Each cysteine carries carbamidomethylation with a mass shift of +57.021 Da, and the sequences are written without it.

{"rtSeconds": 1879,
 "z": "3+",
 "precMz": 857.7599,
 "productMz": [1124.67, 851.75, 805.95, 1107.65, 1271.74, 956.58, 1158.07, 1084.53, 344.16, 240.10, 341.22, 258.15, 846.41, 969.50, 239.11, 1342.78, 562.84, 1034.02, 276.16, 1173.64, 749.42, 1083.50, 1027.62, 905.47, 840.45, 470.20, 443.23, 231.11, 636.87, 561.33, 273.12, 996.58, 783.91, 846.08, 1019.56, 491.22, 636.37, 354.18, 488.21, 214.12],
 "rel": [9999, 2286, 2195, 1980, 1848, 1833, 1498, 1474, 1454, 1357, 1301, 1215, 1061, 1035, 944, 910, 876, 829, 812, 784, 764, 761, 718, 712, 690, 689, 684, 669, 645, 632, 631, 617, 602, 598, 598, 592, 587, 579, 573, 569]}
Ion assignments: 276.16 (y2), 561.33 (y5), 783.91 (y13++), 840.45 (y14++), 969.50 (y16++), 1034.02 (y17++), 1084.53 (y18++), 1158.07 (y19++), 258.15 (y2-H2O), 239.11 (b2-H2O), 240.10 (b2-NH3), 488.21 (b4-NH3), 1083.50 (b18-NH3++), 851.75 (prec-H2O+++)
Proposed peptide: QQFTEEEIYKDRDSQITAIEK
Chance of being right: 90%
Formula: C111H175N29O41
Mass error: +3.0 ppm
Explained intensity: 30%
Bonds covered: 8 of 20
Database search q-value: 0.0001
Source protein: RNA polymerase II-associated factor 1 homolog (PAF1, Q8N7H5)
Residues whose order the peaks leave open: Y9-I16, T17-I19, E20-K21

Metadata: Species of origin: Homo sapiens. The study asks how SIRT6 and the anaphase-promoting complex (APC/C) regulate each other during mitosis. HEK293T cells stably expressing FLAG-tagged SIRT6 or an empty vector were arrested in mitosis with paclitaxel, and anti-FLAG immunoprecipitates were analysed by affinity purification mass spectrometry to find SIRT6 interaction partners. Conditions of this sample: strain: HEK293T; material: cells; treatment: paclitaxel (mitotic arrest); time: mitosis; medium: DMEM with 10% fetal bovine serum; extract: anti-FLAG immunoprecipitation, in-gel digest. Proteins were proteolysed with trypsin. Setup: Q Exactive HF, HCD.